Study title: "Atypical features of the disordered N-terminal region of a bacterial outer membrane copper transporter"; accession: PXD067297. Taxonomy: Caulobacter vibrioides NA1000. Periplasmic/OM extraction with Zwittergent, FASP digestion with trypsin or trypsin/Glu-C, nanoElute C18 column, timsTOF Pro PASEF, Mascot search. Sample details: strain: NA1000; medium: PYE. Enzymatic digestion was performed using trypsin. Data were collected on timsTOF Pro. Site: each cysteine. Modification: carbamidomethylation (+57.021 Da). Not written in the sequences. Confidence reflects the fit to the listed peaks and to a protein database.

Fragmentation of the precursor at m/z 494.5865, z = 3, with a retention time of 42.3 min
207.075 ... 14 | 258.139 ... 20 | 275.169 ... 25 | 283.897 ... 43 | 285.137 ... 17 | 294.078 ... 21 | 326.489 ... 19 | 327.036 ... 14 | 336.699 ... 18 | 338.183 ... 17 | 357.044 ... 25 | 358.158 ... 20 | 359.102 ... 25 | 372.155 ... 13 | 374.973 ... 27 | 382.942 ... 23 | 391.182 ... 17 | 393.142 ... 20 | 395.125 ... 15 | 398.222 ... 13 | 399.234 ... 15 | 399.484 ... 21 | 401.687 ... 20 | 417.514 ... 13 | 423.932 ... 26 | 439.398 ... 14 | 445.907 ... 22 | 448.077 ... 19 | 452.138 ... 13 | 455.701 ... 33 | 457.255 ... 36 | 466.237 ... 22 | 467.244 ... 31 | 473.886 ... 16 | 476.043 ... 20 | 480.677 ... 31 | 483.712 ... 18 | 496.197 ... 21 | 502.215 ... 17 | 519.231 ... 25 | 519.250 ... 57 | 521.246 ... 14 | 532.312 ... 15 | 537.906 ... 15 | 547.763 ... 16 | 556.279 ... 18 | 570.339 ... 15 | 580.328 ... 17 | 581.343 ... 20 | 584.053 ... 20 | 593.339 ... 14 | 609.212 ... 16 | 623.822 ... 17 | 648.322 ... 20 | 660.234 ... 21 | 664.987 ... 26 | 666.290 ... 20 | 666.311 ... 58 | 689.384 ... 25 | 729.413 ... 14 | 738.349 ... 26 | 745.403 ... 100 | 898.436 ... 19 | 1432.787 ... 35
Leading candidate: LFHSLFAFEDQK
Assignment confidence: 90%
Modifications: none | Elemental formula: C71H100N16O19 | Theoretical neutral mass: 1480.7351 Da | Bonds covered: 5 of 11 | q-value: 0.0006 | Protein: enoyl-CoA hydratase (CCNA_00006, A0A0H3C490) | Taxon: Caulobacter vibrioides | Residues whose order the peaks leave open: L1-H3, S4-F6, E9-D10, Q11-K12
Labelled peaks:
| m/z | ion |
|---|---|
| 275.169 | y2+ |
| 519.250 | y4+ |
| 666.311 | y5+ |
| 398.222 | b3+ |
| 745.403 | b6+ |
| 502.215 | y4-NH3+ |
| 467.244 | b4-H2O+ |
| 580.328 | b5-H2O+ |
| 338.183 | internal-HSL |